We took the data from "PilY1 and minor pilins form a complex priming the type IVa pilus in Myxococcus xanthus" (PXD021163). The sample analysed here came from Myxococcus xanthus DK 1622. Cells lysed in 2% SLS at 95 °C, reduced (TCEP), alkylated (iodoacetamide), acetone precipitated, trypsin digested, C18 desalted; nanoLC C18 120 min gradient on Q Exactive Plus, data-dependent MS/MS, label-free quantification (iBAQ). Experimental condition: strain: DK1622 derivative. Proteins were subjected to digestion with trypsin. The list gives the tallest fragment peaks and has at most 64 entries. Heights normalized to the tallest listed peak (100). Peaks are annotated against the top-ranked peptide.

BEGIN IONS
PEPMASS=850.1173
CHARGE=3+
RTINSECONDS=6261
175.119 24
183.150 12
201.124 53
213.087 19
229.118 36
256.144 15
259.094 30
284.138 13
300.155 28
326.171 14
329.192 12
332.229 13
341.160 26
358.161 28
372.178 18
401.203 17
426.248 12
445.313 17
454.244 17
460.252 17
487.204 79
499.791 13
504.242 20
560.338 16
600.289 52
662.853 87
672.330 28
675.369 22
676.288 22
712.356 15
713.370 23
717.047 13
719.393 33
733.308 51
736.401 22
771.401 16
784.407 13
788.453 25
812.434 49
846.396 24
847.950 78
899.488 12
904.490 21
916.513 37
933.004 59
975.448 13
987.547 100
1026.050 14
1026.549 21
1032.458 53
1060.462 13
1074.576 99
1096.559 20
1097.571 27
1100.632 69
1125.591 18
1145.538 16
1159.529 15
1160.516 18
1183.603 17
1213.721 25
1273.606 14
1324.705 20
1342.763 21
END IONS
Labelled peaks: y1 +R (175.119) | y3 +PG (329.192) | y9++ (499.791) | y13 (1324.705) | y13++ (662.853) | y14++ +L (719.393) | y15++ +W (812.434) | y16++ +A (847.950) | y17++ +I (904.490) | y18++ +G (933.004) | y19++ +W (1026.050) | y20++ +P (1074.576) | b3 +GLE (300.155) | b4 +T (401.203) | internal PWG (341.160) | internal PWGI (454.244) | y19++ M+1 (1026.549)
Proposed peptides:
#1 GLETPWGIAWLPGGDALVTERPGR (very strong)
Modified residues: none
Monoisotopic mass: 2547.3234 Da
Precursor mass error: +2.6 ppm
Bond coverage: 12 of 23
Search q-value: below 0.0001
From protein: Dehydrogenase, glucose/sorbosone family (MXAN_6745, Q1CXL1)
Species: Myxococcus xanthus
Residues the ladder does not order: G1-E3, P12-D15, A16-R21, P22-G23